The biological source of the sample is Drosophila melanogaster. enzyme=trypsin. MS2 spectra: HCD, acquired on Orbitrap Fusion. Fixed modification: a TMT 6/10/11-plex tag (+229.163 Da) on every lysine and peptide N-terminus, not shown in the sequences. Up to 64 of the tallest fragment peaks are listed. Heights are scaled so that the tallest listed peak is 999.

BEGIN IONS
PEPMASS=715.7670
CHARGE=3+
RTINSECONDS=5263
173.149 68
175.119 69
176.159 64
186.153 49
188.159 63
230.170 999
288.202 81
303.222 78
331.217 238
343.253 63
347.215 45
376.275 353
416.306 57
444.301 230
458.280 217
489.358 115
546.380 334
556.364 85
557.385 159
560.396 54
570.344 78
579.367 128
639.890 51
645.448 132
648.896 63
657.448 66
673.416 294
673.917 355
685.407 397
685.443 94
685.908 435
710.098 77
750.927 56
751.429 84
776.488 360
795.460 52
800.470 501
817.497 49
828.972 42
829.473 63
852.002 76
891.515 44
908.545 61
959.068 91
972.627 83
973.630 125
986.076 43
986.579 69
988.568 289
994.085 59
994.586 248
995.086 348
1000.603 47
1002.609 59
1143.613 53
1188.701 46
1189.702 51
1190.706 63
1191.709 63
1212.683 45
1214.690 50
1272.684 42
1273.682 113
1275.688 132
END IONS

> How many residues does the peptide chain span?
The peptide is 13 residues long.

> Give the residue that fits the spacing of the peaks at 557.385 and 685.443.
They sit 128.058 apart, and that matches glutamine (Q) (residue mass 128.059).

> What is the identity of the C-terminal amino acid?
That is lysine (K).

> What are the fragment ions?
mz,ion
376.28,y1
489.36,y2
546.38,y3
645.45,y4
776.49,y5
891.52,y6
988.57,y7
673.42,y8 2+
331.22,b1
444.30,b2
557.39,b3
685.44,b4
800.47,b5
579.37,b6 2+
685.41,b8 2+
750.93,b9 2+
828.97,b11 2+
303.22,a1
416.31,a2
657.45,a4
710.10,prec-NH3 3+
570.34,internal-DKP
230.17,tag ion
673.92,y8 2+ M+1
685.91,b8 2+ M+1
751.43,b9 2+ M+1
829.47,b11 2+ M+1

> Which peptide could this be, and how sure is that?
TLLQDKPDMVGLK
ID confidence: 0.99